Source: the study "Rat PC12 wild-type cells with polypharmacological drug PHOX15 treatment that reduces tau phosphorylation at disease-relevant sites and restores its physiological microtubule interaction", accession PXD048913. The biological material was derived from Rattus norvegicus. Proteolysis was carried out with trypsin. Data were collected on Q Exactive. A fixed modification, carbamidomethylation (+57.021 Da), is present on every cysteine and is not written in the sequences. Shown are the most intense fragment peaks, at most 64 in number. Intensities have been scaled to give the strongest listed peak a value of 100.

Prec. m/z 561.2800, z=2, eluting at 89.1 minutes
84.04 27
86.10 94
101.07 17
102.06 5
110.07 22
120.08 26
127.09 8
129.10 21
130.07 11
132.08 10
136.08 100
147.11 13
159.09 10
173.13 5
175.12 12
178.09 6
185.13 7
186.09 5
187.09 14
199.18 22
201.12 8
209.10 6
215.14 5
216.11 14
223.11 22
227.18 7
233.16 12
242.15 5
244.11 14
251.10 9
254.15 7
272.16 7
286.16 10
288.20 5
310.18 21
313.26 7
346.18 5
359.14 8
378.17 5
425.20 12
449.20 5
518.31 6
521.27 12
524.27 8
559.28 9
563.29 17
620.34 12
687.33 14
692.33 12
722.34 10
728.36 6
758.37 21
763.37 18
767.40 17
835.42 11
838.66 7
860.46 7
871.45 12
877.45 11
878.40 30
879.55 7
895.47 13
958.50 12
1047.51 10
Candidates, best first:
1. YSLAYVDYK	99%
Modified residues: none; Elemental formula: C54H76N10O16; Explained intensity: 40%; Bond coverage: 7 of 8; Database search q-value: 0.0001; Protein: Mitochondrial import receptor subunit TOM34 (Tomm34, Q3KRD5); Taxon: Rattus norvegicus; Precursor neutral mass: 1120.545 Da; Order not fixed by the main ion series: Y1-S2
Identified fragments: 147.11 (y1), 310.18 (y2), 425.20 (y3), 524.27 (y4), 687.33 (y5), 758.37 (y6), 871.45 (y7), 251.10 (b2), 129.10 (y1-18), 346.18 (b3-18), 223.11 (a2), 378.17 (int. YVD), 449.20 (int. AYVD), 86.10 (imm L/I), 136.08 (imm Y)
Looks chimeric with: GWDAEGSPFR/2 at m/z 561.25, with 175.12 (y1), 244.11 (b2), 359.14 (b3), 563.29 (y5), 692.33 (y6), 763.37 (y7), 878.40 (y8)